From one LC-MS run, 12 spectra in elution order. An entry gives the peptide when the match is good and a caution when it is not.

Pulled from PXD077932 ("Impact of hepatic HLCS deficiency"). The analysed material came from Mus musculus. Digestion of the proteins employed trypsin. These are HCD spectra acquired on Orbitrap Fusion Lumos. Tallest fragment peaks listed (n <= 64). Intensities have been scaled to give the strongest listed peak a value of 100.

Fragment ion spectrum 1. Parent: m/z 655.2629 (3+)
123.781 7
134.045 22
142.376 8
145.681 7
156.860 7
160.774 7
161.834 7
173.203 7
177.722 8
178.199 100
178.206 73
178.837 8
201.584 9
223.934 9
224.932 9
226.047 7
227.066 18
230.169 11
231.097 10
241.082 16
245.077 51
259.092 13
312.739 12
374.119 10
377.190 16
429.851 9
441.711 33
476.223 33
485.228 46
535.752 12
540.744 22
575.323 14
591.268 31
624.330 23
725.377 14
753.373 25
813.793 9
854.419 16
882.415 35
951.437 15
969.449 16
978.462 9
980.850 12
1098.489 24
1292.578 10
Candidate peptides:
1. [+229.1629]-HQEEESETEEDEED: 0.85
Cleavages seen: 6 of 13 | Organism: Homo sapiens | Neutral mass: 1962.767 Da
What each peak is:
134.045: y1
624.330: b3
753.373: b4
377.190: b4^2
882.415: b5
441.711: b5^2
969.449: b6
485.228: b6^2
1098.489: b7
245.077: y2-H2O
374.119: y3-H2O
951.437: b6-H2O
476.223: b6-H2O^2
540.744: b7-H2O^2
591.268: b8-H2O^2
725.377: a4
854.419: a5
231.097: internal ET
241.082: internal EE-H2O
259.092: internal EE
230.169: intact tag

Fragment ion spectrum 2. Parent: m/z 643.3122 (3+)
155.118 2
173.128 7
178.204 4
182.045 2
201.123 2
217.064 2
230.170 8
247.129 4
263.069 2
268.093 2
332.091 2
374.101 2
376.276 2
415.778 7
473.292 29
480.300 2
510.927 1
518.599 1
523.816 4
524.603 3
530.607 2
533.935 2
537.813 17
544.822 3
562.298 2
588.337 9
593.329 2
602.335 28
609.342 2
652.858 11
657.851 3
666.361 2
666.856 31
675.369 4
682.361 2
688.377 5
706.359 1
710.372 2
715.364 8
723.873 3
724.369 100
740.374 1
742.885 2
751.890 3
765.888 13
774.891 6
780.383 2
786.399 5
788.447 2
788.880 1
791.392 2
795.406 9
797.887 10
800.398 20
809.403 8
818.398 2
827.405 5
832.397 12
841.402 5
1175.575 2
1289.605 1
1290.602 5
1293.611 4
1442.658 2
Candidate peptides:
1. DK[+229.1629]K[+229.1629]DEEEDM[+15.9949]SLD: 0.99
Cleavages seen: 8 of 11 | Neutral mass: 1926.915 Da
What each peak is:
247.129: y2
473.292: b2
415.778: b3^2
537.813: b5^2
602.335: b6^2
666.856: b7^2
724.369: b8^2
797.887: b9^2
841.402: b10^2
593.329: b6-H2O^2
657.851: b7-H2O^2
715.364: b8-H2O^2
788.880: b9-H2O^2
832.397: b10-H2O^2
173.128: internal SL-CO
201.123: internal SL
263.069: internal DM[+15.9949]
230.170: intact tag

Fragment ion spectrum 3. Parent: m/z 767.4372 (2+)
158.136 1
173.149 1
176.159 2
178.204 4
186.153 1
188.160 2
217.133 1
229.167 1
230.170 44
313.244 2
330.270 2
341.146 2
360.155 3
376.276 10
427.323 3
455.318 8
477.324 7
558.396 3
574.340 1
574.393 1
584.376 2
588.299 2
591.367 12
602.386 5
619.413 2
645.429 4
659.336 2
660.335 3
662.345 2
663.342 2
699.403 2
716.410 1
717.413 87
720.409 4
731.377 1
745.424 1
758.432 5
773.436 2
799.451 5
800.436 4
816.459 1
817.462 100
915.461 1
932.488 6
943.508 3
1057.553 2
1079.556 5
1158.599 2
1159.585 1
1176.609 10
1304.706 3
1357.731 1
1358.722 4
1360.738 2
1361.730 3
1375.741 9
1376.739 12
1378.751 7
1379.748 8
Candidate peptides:
1. K[+229.1629]PFDPENTK[+229.1629]: 0.75
2. [+229.1629]-KPFDPENTK[+229.1629]: 0.25
Positional isomers that this scan does not fully resolve.
Organism: Mus musculus | Neutral mass: 1532.860 Da
What each peak is (best match):
376.276: y1
477.324: y2
591.367: y3
720.409: y4
817.462: y5
932.488: y6
1079.556: y7
1176.609: y8
455.318: b2
602.386: b3
717.413: b4
943.508: b6
1057.553: b7
1158.599: b8
574.340: y3-NH3
799.451: y5-H2O
800.436: y5-NH3
915.461: y6-NH3
1159.585: y8-NH3
584.376: b3-H2O
699.403: b4-H2O
330.270: a1
427.323: a2
574.393: a3
758.432: precursor-H2O^2
341.146: internal PEN
360.155: internal PFD
230.170: intact tag

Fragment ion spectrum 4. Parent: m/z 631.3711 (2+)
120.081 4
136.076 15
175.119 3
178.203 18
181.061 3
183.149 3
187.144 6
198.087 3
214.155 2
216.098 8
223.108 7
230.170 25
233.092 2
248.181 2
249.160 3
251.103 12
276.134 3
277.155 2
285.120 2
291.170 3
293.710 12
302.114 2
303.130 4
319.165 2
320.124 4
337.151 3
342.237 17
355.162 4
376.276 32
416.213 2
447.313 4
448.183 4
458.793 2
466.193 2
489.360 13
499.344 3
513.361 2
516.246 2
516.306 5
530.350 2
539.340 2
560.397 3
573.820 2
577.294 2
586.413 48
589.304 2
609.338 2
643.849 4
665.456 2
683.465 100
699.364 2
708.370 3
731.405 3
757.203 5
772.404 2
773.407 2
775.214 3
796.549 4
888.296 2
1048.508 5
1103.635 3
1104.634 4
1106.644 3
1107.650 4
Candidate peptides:
1. YSSQLPPLK[+229.1629]: 0.99
Cleavages seen: 6 of 8 | Organism: Mus musculus | Neutral mass: 1260.728 Da
What each peak is:
376.276: y1
489.360: y2
586.413: y3
683.465: y4
342.237: y4^2
796.549: y5
251.103: b2
466.193: b4
665.456: y4-H2O
233.092: b2-H2O
320.124: b3-H2O
448.183: b4-H2O
223.108: a2
198.087: internal SQ-H2O
216.098: internal SQ
285.120: internal SSQ-H2O
303.130: internal SSQ
416.213: internal SSQL
136.076: Y immonium
230.170: intact tag

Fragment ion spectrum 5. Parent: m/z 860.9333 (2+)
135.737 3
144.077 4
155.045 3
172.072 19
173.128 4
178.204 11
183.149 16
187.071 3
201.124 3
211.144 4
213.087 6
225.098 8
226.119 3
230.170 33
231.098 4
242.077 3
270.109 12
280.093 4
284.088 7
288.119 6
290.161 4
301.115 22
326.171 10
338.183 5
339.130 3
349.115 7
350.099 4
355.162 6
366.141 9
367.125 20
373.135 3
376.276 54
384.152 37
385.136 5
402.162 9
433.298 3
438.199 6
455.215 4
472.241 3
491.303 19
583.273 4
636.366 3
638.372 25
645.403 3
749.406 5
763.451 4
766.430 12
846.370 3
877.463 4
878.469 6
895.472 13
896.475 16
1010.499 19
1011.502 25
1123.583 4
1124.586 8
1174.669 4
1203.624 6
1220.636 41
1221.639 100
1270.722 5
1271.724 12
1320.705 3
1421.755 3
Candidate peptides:
1. NGETVPIDEQFDK[+229.1629]: 0.99
Cleavages seen: 11 of 12 | Organism: Mus musculus | Neutral mass: 1719.852 Da
What each peak is:
376.276: y1
491.303: y2
638.372: y3
766.430: y4
895.472: y5
1010.499: y6
1123.583: y7
1220.636: y8
172.072: b2
301.115: b3
402.162: b4
749.406: y4-NH3
877.463: y5-H2O
155.045: b2-NH3
284.088: b3-NH3
384.152: b4-H2O
385.136: b4-NH3
144.077: a2
173.128: internal TV-CO
183.149: internal PI-CO
187.071: internal GE
201.124: internal TV
211.144: internal PI
213.087: internal ET-H2O
231.098: internal ET
270.109: internal GET-H2O
288.119: internal GET
326.171: internal PID
373.135: internal DEQ
455.215: internal PIDE
583.273: internal PIDEQ
230.170: intact tag

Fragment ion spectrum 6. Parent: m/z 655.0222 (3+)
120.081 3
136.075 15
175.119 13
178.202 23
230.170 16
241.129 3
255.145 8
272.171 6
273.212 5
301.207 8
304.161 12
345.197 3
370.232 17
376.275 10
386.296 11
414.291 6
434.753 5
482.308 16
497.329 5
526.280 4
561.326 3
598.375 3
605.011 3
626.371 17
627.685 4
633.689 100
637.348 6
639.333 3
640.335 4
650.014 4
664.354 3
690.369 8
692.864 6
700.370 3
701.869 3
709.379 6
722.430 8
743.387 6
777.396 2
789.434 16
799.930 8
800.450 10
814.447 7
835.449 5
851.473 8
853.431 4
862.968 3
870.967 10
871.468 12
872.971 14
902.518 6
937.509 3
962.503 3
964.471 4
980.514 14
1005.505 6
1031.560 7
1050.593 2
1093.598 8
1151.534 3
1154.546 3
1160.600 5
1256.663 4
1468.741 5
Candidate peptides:
1. [+229.1629]-AIM[+15.9949]EYLEETRPIPR: 0.99
Cleavages seen: 10 of 13 | Organism: Mus musculus | Neutral mass: 1962.045 Da
What each peak is:
175.119: y1
272.171: y2
482.308: y4
370.232: y6^2
434.753: y7^2
637.348: y10^2
701.869: y11^2
301.207: b1
414.291: b2
561.326: b3
690.369: b4
853.431: b5
255.145: y2-NH3
722.430: y6-NH3
851.473: y7-NH3
980.514: y8-NH3
1093.598: y9-NH3
1256.663: y10-NH3
692.864: y11-H2O^2
497.329: b3-CH4SO
626.371: b4-CH4SO
789.434: b5-CH4SO
902.518: b6-CH4SO
1031.560: b7-CH4SO
1160.600: b8-CH4SO
273.212: a1
386.296: a2
633.689: precursor-CH4SO^3
136.075: Y immonium
230.170: intact tag

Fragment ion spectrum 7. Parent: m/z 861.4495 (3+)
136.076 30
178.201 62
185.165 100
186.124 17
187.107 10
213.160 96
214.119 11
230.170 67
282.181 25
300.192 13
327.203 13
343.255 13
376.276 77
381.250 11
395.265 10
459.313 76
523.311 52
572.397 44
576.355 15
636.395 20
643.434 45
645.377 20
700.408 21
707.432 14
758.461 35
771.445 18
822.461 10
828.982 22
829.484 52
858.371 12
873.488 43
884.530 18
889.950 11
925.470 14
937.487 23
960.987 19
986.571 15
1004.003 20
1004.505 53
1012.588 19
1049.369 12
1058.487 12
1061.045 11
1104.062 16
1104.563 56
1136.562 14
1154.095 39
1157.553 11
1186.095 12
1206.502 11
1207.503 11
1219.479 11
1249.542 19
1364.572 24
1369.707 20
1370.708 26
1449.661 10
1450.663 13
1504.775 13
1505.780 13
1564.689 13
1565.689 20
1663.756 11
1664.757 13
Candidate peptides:
1. VLVSLSAAGRDEGNYLDDALM[+15.9949]K[+229.1629]: 0.85
Cleavages seen: 8 of 21 | Organism: Mus musculus | Neutral mass: 2581.327 Da
What each peak is:
376.276: y1
523.311: y2
636.395: y3
707.432: y4
822.461: y5
937.487: y6
213.160: b2
1369.707: b14
459.313: y2-CH4SO
572.397: y3-CH4SO
643.434: y4-CH4SO
758.461: y5-CH4SO
873.488: y6-CH4SO
986.571: y7-CH4SO
381.250: b4-H2O
185.165: a2
282.181: internal LVS-H2O
300.192: internal LVS
136.076: Y immonium
230.170: intact tag
1370.708: b14 iso1

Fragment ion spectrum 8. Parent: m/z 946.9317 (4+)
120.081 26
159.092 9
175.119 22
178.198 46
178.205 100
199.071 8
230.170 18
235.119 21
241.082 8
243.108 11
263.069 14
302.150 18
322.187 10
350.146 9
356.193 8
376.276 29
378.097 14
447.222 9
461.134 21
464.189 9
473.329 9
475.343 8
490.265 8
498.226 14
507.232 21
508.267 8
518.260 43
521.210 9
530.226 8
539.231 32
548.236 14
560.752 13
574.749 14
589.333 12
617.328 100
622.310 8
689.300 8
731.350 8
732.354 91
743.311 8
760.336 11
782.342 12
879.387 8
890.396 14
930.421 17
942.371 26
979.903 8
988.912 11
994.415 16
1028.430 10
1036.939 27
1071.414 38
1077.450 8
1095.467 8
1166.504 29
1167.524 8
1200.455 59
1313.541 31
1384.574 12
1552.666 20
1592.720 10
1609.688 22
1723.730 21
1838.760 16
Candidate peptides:
1. [+229.1629]-GC[+57.0215]AVDM[+15.9949]DTALATFIPHDNGPAAIEEC[+57.0215]C[+57.0215]NWFR selected as M+1: 0.99
Cleavages seen: 23 of 30 | Organism: Mus musculus | Neutral mass: 3783.698 Da (M+1 peak)
What each peak is:
175.119: y1
322.187: y2
508.267: y3
622.310: y4
782.342: y5
942.371: y6
1071.414: y7
1200.455: y8
1313.541: y9
1384.574: y10
1552.666: y12
1609.688: y13
1723.730: y14
1838.760: y15
1036.939: y17^2
447.222: b2
518.260: b3
617.328: b4
732.354: b5
879.387: b6
994.415: b7
1095.467: b8
1166.504: b9
979.903: y16-NH3^2
1028.430: y17-NH3^2
930.421: b7-CH4SO
1077.450: b8-H2O
490.265: a3
589.333: a4
235.119: internal PH
263.069: internal DM[+15.9949]
350.146: internal PHD
378.097: internal DM[+15.9949]D
464.189: internal PHDN
521.210: internal PHDNG
120.081: F immonium
159.092: W immonium
230.170: intact tag

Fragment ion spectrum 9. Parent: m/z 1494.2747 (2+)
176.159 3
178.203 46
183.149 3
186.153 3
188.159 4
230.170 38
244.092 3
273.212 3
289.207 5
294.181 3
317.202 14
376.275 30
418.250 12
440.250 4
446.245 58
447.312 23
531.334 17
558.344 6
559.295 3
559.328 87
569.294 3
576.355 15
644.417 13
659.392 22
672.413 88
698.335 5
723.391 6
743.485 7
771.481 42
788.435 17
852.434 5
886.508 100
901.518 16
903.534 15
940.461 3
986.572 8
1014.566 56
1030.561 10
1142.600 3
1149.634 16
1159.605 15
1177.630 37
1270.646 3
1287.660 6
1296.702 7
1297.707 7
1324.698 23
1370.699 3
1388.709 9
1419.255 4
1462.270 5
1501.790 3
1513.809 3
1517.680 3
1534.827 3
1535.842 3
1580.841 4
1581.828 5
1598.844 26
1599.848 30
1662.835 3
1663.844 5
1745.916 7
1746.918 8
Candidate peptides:
1. [+229.1629]-SELLVDQYFPLTQEELEM[+15.9949]EAK[+229.1629] selected as M+1: 0.99
Cleavages seen: 15 of 20 | Organism: Mus musculus | Neutral mass: 2986.535 Da (M+1 peak)
What each peak is:
376.275: y1
447.312: y2
576.355: y3
723.391: y4
852.434: y5
1662.835: y12
317.202: b1
446.245: b2
559.328: b3
672.413: b4
771.481: b5
886.508: b6
1014.566: b7
1177.630: b8
1324.698: b9
1534.827: b11
558.344: y3-H2O
659.392: y4-CH4SO
788.435: y5-CH4SO
901.518: y6-CH4SO
1030.561: y7-CH4SO
1159.605: y8-CH4SO
1287.660: y9-CH4SO
1388.709: y10-CH4SO
1501.790: y11-CH4SO
1598.844: y12-CH4SO
1745.916: b13-H2O
1746.918: b13-NH3
289.207: a1
418.250: a2
531.334: a3
644.417: a4
743.485: a5
986.572: a7
1149.634: a8
1296.702: a9
244.092: internal DQ
440.250: internal PLTQ
569.294: internal PLTQE
698.335: internal PLTQEE
230.170: intact tag
1297.707: a9 iso1
1535.842: b11 iso1
1599.848: y12-CH4SO iso1
1663.844: y12 iso1

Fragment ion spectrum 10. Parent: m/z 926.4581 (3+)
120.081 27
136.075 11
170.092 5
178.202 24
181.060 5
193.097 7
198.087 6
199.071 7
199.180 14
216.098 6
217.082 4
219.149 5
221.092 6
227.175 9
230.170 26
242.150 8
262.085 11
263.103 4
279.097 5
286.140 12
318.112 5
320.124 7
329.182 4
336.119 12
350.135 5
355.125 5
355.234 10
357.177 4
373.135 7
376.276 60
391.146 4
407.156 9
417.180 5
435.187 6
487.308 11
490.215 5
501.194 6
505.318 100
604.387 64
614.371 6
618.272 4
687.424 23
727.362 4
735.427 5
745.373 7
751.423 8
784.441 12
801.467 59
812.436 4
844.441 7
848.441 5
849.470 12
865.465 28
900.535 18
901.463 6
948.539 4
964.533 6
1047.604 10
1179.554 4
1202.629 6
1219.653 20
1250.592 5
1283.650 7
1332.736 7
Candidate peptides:
1. ILQSSSEVGYDAMLGDFVNM[+15.9949]VEK[+229.1629]: 0.98
Cleavages seen: 14 of 22 | Organism: Mus musculus | Neutral mass: 2776.352 Da
What each peak is:
376.276: y1
505.318: y2
604.387: y3
751.423: y4
865.465: y5
964.533: y6
1283.650: y9
227.175: b2
355.234: b3
745.373: b7
844.441: b8
901.463: b9
1179.554: b11
1250.592: b12
487.308: y2-H2O
687.424: y4-CH4SO
801.467: y5-CH4SO
848.441: y5-NH3
900.535: y6-CH4SO
1047.604: y7-CH4SO
1219.653: y9-CH4SO
1332.736: y10-CH4SO
727.362: b7-H2O
199.180: a2
193.097: internal GY-CO
198.087: internal QS-H2O
199.071: internal SE-H2O
216.098: internal QS
217.082: internal SE
221.092: internal GY
242.150: internal LQ
262.085: internal NM[+15.9949]
263.103: internal DF
279.097: internal YD
286.140: internal EVG
318.112: internal DAM
320.124: internal GDF
329.182: internal LQS
336.119: internal GYD
350.135: internal YDA
391.146: internal SSSE
407.156: internal GYDA
417.180: internal MLGD
435.187: internal VGYD
120.081: F immonium
136.075: Y immonium
230.170: intact tag

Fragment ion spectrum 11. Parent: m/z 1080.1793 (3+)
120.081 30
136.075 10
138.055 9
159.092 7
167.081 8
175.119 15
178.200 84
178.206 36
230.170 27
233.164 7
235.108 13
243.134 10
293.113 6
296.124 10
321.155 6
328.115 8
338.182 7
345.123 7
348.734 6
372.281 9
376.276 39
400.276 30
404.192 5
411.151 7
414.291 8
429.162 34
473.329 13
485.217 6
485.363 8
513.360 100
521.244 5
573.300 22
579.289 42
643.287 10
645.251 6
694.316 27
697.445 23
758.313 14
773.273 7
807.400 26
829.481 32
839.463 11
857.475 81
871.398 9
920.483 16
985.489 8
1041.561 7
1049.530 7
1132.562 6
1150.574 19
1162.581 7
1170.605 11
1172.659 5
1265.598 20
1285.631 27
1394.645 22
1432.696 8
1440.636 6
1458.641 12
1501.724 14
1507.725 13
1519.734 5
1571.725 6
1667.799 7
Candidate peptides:
1. [+229.1629]-GLLPSC[+57.0215]PSEDFSFIEDTEILDSAM[+15.9949]YR selected as M+1: 0.99
Cleavages seen: 17 of 25 | Organism: Mus musculus | Neutral mass: 3237.516 Da (M+1 peak)
What each peak is:
175.119: y1
338.182: y2
485.217: y3
643.287: y5
758.313: y6
871.398: y7
1458.641: y12
1571.725: y13
400.276: b2
513.360: b3
697.445: b5
857.475: b6
1041.561: b8
1170.605: b9
1285.631: b10
1432.696: b11
1519.734: b12
321.155: y2-NH3
579.289: y5-CH4SO
694.316: y6-CH4SO
807.400: y7-CH4SO
920.483: y8-CH4SO
1049.530: y9-CH4SO
1150.574: y10-CH4SO
1265.598: y11-CH4SO
1394.645: y12-CH4SO
1440.636: y12-H2O
1507.725: y13-CH4SO
839.463: b6-H2O
1501.724: b12-H2O
372.281: a2
485.363: a3
829.481: a6
235.108: internal FS
243.134: internal IE
345.123: internal PSC[+57.0215]
429.162: internal PSED
120.081: F immonium
136.075: Y immonium
230.170: intact tag

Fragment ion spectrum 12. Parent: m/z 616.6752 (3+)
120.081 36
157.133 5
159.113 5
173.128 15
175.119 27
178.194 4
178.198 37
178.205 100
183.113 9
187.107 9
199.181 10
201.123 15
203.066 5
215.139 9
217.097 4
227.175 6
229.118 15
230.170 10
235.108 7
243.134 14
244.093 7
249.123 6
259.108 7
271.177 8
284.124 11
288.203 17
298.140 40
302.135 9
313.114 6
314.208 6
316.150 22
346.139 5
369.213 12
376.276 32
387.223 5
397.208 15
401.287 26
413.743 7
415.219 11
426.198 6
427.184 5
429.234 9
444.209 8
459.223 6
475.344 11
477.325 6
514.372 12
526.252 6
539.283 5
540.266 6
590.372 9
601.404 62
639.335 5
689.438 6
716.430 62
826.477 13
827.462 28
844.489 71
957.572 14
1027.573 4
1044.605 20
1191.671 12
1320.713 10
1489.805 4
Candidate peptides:
1. LDSVIEFSIQDSLLIR: 0.99
Cleavages seen: 14 of 15 | Organism: Mus musculus | Neutral mass: 1847.004 Da
What each peak is:
175.119: y1
288.203: y2
401.287: y3
514.372: y4
601.404: y5
716.430: y6
844.489: y7
957.572: y8
1044.605: y9
1191.671: y10
1320.713: y11
229.118: b2
316.150: b3
415.219: b4
271.177: y2-NH3
826.477: y7-H2O
827.462: y7-NH3
413.743: y7-H2O^2
1027.573: y9-NH3
298.140: b3-H2O
397.208: b4-H2O
639.335: b6-H2O
201.123: a2
387.223: a4
159.113: internal SV-CO
187.107: internal SV
199.181: internal LL-CO
203.066: internal DS
215.139: internal IE-CO
217.097: internal FS-H2O
227.175: internal LL
235.108: internal FS
243.134: internal IE
244.093: internal QD
284.124: internal DSV-H2O
302.135: internal DSV
314.208: internal SLL
429.234: internal SVIE
444.209: internal SIQD
120.081: F immonium